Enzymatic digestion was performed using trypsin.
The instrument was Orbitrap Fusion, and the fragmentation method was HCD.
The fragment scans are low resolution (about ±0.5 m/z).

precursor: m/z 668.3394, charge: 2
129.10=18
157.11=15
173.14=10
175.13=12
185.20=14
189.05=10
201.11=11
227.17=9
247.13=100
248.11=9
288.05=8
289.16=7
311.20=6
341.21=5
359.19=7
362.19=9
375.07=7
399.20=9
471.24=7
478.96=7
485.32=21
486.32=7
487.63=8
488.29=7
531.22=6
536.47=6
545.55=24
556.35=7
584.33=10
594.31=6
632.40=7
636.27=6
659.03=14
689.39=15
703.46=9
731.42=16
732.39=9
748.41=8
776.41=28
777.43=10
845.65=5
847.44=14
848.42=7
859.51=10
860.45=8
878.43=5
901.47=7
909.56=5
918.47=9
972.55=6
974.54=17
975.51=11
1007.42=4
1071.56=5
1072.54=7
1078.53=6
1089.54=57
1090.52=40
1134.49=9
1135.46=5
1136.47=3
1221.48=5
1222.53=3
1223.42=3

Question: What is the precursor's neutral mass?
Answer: Subtract 1.00728 from the m/z and multiply the result by 2: 1334.664 Da.

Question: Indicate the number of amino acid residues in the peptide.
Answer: Peptide length = 11 residues.

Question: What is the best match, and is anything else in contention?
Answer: {"SRVQLFKDDPM": "confident, 99%"}

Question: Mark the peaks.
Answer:
  227.17 b2-17
  247.13 y2
  362.19 y3
  471.24 b4
  556.35 a5
  584.33 b5
  703.46 a6
  731.42 b6
  732.39 b6 iso1
  847.44 y7-18
  859.51 b7
  974.54 b8
  975.51 b8 iso1
  1071.56 b9-18
  1072.54 b9-17
  1089.54 b9
  1090.52 b9 iso1

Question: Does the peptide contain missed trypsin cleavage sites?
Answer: Missed cleavages: 2; C-terminal to R2 and K7.